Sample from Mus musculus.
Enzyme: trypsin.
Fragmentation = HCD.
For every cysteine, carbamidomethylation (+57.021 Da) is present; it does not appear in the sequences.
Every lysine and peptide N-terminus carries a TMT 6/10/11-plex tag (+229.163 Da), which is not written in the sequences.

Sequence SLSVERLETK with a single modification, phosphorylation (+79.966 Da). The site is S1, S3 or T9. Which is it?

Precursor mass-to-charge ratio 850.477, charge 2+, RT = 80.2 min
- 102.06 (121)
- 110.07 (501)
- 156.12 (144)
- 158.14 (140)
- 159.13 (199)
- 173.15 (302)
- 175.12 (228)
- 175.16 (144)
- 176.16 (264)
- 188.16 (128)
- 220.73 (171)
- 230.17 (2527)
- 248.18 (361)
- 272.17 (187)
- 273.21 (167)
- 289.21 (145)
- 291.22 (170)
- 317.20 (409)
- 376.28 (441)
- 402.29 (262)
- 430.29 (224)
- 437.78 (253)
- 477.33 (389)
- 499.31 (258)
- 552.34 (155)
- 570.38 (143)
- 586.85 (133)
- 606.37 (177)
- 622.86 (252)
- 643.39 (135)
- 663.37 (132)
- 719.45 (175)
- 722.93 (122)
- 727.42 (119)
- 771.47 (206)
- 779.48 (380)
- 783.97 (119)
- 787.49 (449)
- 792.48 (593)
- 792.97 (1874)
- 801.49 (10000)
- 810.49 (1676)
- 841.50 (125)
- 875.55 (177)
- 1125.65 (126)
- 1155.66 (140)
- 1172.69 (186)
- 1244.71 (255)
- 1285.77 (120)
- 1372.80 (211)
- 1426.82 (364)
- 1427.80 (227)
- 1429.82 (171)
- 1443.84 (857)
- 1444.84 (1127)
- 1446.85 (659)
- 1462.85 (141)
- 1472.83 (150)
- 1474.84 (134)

The site turns out to be S3: SLS(+79.97)VERLETK. Agreement with b1 at 317.20 and b2 at 430.29 is found for S3 but not for S1. The ion evidence from y2 at 477.33, y3 at 606.37 and y5 at 875.55 matches a modified S3 and not a modification on T9.

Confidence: very strong
Peak identities: E immonium at 102.06, intact tag at 230.17, a1 at 289.21, b1 at 317.20, y1 at 376.28, a2 at 402.29, b2 at 430.29, y2 at 477.33, b3-H3PO4 at 499.31, y7++ at 552.34, y8-H3PO4++ at 586.85, y3 at 606.37, y9-H3PO4++ at 643.39, y4 at 719.45, b5-H3PO4 at 727.42, precursor-H3PO4++ at 801.49, y5 at 875.55, b8-H3PO4 at 1125.65, y8-H3PO4 at 1172.69, y9-H3PO4 at 1285.77